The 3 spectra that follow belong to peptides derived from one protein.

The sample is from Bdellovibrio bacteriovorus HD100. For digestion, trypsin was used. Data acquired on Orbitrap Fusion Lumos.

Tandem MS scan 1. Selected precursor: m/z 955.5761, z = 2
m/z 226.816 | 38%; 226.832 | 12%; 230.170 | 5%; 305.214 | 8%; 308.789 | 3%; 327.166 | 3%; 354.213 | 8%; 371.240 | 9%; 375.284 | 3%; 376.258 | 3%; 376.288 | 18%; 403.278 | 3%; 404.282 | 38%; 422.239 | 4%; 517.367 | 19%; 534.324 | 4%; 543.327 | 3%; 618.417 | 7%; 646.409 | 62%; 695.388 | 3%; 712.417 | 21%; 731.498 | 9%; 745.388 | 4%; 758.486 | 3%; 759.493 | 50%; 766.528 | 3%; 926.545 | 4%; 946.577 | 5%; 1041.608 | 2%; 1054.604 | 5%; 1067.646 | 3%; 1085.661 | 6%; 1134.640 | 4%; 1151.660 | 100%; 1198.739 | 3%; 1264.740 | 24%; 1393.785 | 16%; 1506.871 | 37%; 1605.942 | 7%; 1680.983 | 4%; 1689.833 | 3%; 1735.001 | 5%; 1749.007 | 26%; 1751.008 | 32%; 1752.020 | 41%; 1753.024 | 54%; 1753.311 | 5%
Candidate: (tmtpro)-VLEIPQTLPMLPVR
How sure: almost certain
Peak identities: {"cleaved tag": 305.214, "internal PQT": 327.166, "y3-NH3": 354.213, "y3": 371.240, "a1": 376.288, "b1": 404.282, "b2": 517.367, "a3": 618.417, "b3": 646.409, "y6-NH3": 695.388, "y6": 712.417, "a4": 731.498, "b4": 759.493, "y8": 926.545, "p-H2O(2+)": 946.577, "y9": 1054.604, "b7-H2O": 1067.646, "b7": 1085.661, "y10-NH3": 1134.640, "y10": 1151.660, "b8": 1198.739, "y11": 1264.740, "y12": 1393.785, "y13": 1506.871}

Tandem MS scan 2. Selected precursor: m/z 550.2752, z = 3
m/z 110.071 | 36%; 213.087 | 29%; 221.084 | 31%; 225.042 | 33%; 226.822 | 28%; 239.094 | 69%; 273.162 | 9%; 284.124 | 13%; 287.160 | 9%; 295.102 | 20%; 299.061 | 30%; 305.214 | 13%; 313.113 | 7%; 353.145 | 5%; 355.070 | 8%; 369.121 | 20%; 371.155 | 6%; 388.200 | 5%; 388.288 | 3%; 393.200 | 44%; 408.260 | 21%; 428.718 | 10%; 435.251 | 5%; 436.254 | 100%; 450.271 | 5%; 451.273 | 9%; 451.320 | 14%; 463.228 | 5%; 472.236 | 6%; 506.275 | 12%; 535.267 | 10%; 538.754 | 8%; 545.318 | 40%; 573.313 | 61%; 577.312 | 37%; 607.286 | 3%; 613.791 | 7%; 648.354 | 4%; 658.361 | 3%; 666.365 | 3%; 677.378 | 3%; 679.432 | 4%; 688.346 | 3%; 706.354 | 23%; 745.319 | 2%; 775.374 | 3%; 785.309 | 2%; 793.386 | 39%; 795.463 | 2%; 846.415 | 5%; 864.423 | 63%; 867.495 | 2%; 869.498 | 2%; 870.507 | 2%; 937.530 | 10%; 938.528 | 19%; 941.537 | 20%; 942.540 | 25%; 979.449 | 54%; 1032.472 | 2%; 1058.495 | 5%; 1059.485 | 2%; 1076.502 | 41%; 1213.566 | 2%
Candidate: (tmtpro)-MHPDASEATMVR
How sure: almost certain
Peak identities: {"H immonium": 110.071, "internal PD": 213.087, "internal PDA": 284.124, "b2(2+)": 287.160, "cleaved tag": 305.214, "internal PDAS": 371.155, "y3-NH3": 388.200, "b4(2+)": 393.200, "a1": 408.260, "b5(2+)": 428.718, "b1": 436.254, "b6-H2O(2+)": 463.228, "b6(2+)": 472.236, "y4": 506.275, "y10(2+)": 538.754, "a2": 545.318, "b2": 573.313, "y5": 577.312, "y11(2+)": 607.286, "b9-H2O(2+)": 613.791, "y6-H2O": 688.346, "y6": 706.354, "y7-H2O": 775.374, "y7": 793.386, "y8-H2O": 846.415, "y8": 864.423, "y9": 979.449, "y10-H2O": 1058.495, "y10-NH3": 1059.485, "y10": 1076.502, "y11": 1213.566}

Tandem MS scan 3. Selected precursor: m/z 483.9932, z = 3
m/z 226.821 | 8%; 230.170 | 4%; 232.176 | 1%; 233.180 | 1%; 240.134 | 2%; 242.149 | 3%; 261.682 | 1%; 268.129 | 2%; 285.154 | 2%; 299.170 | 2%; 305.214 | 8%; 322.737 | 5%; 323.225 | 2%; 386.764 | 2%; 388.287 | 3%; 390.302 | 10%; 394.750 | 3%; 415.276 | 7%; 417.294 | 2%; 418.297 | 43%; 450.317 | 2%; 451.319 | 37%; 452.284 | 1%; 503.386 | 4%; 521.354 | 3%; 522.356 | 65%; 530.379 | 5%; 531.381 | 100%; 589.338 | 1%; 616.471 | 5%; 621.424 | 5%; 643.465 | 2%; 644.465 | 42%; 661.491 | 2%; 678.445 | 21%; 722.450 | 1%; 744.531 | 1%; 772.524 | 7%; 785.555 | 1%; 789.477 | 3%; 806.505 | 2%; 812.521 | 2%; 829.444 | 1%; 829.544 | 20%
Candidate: (tmtpro)-ILIQGVAK(tmtpro)
How sure: almost certain
Peak identities: {"internal IQ": 242.149, "y2(2+)": 261.682, "internal QGV": 285.154, "internal IQG": 299.170, "cleaved tag": 305.214, "a1": 390.302, "b1": 418.297, "y1": 451.319, "a2": 503.386, "y2": 522.356, "b2": 531.381, "a3": 616.471, "y3": 621.424, "b3": 644.465, "y4": 678.445, "a4": 744.531, "b4": 772.524, "y5-NH3": 789.477, "y5": 806.505, "b5-NH3": 812.521, "b5": 829.544}

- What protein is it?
  Lon protease 2 (lon2, Q6MGP8).

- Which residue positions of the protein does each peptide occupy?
  VLEIPQTLPMLPVR (7-20), ILIQGVAK (93-100), MHPDASEATMVR (286-297).

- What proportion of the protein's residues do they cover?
  4%, that is 34 of 801 residues.